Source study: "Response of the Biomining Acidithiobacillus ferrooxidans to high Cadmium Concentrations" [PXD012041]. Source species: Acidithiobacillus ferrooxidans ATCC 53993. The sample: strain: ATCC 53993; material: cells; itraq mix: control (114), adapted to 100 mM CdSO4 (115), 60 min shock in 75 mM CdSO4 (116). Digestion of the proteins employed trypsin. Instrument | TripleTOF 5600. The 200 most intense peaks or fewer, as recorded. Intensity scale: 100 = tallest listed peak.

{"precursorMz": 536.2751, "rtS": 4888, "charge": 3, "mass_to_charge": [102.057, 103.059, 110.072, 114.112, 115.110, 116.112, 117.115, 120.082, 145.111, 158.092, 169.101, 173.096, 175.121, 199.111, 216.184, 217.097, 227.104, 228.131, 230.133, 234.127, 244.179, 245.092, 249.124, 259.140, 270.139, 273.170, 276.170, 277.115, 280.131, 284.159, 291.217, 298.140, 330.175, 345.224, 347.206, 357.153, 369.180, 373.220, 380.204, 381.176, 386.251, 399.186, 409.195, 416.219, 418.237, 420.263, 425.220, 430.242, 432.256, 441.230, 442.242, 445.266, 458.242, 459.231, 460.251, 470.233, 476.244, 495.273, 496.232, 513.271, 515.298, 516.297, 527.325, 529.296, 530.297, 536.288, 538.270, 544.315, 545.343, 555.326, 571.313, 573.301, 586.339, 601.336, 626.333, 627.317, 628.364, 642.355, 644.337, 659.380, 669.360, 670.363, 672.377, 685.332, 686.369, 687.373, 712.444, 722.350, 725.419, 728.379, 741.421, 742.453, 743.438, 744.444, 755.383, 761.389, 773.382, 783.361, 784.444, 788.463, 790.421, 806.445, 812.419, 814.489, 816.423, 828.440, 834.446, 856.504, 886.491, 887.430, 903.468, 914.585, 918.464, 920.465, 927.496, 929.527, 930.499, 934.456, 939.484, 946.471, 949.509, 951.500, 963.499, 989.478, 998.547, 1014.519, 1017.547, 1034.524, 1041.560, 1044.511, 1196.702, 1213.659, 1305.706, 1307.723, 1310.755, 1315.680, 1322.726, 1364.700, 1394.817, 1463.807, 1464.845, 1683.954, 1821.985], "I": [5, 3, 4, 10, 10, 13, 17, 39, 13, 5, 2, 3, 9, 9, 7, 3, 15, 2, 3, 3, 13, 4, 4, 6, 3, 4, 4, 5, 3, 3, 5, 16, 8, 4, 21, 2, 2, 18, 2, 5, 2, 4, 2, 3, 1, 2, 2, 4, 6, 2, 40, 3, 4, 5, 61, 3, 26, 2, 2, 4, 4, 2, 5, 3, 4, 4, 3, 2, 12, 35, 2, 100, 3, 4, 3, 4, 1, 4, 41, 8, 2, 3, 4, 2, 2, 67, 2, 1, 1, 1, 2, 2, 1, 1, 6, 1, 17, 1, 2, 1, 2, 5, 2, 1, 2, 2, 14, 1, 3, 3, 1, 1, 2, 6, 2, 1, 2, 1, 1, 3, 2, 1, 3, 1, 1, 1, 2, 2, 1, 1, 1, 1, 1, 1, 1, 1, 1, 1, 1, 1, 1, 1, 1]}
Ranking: {"(+144.10)-VESINFEAPEATR": "99%"}
Elemental formula: C67[13C]3H111N18[15N]O24; Matched intensity: 76%; Source protein: Transcription termination factor Rho (rho, A0A2W1K5R8); Position in protein: 116-128; Neutral mass: 1605.803 Da
Ion assignments: {"102.057": "imm E", "114.112": "reporter", "115.110": "reporter", "116.112": "reporter", "117.115": "reporter", "120.082": "imm F", "145.111": "whole tag", "158.092": "y1-17", "175.121": "y1", "199.111": "int PE-28", "216.184": "a1", "227.104": "int PE", "244.179": "b1", "259.140": "y2-17", "276.170": "y2", "280.131": "int EAP-18", "298.140": "int EAP", "330.175": "y3-17", "345.224": "a2", "347.206": "y3", "369.180": "int APEA", "373.220": "b2", "399.186": "int PEAT", "432.256": "a3", "442.242": "b3-18", "458.242": "y4-18", "460.251": "b3", "476.244": "y4", "555.326": "b4-18", "573.301": "y5", "626.333": "y6-18", "627.317": "y6-17", "644.337": "y6", "669.360": "b5-18", "670.363": "b5-17", "687.373": "b5", "755.383": "y7-18", "773.382": "y7", "816.423": "b6-18", "834.446": "b6", "920.465": "y8", "946.471": "b7-17", "963.499": "b7", "1034.524": "b8"}